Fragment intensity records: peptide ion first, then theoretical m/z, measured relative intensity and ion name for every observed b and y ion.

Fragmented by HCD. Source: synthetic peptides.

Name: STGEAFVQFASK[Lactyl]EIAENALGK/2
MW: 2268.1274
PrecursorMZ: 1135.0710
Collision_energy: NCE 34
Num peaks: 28
147.113 12 y1
189.087 12 b2
204.134 54 y2
246.108 11 b3
317.218 42 y3
375.151 26 b4
388.255 33 y4
446.188 33 b5
502.298 70 y5
593.257 37 b6
631.341 53 y6
692.325 25 b7
702.378 100 y7
815.462 50 y8
820.384 6 b8
944.505 48 y9
967.452 11 b9
1038.489 5 b10
1125.521 3 b11
1144.621 25 y10
1231.653 69 y11
1302.690 69 y12
1449.758 70 y13
1454.680 4 b13
1577.817 44 y14
1676.885 23 y15
1823.954 8 y16
1894.991 3 y17

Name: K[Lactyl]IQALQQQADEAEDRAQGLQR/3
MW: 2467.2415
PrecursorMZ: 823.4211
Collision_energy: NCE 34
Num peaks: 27
175.119 22 y1
303.178 3 y2
314.207 42 b2
414.744 13 y7²⁺
416.262 1 y3
442.266 31 b3
472.257 6 y8²⁺
473.283 6 y4
513.303 23 b4
572.297 10 y10²⁺
601.342 3 y5
626.387 6 b5
636.818 44 y11²⁺
672.379 12 y6
694.332 8 y12²⁺
729.850 15 y13²⁺
793.880 20 y14²⁺
828.480 18 y7
857.909 29 y15²⁺
921.938 56 y16²⁺
943.507 4 y8
978.480 59 y17²⁺
1013.999 81 y18²⁺
1078.028 100 y19²⁺
1134.570 20 y20²⁺
1143.587 2 y10
1272.629 7 y11

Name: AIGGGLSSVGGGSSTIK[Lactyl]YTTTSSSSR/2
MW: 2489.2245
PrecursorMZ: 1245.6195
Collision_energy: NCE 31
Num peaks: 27
175.119 38 y1
262.151 6 y2
299.171 4 b4
349.183 27 y3
356.193 61 b5
436.215 3 y4
469.277 23 b6
523.247 32 y5
556.309 17 b7
624.295 23 y6
643.341 6 b8
826.390 51 y8
846.408 9 y16²⁺
856.452 4 b11
989.453 100 y9
1087.538 3 b14
1096.537 12 y22²⁺
1158.564 6 b25²⁺
1188.585 5 b15
1189.570 35 y10
1302.654 16 y11
1490.733 3 y13
1634.787 9 y15
1691.808 16 y16
1748.830 24 y17
1847.898 21 y18
1934.930 23 y19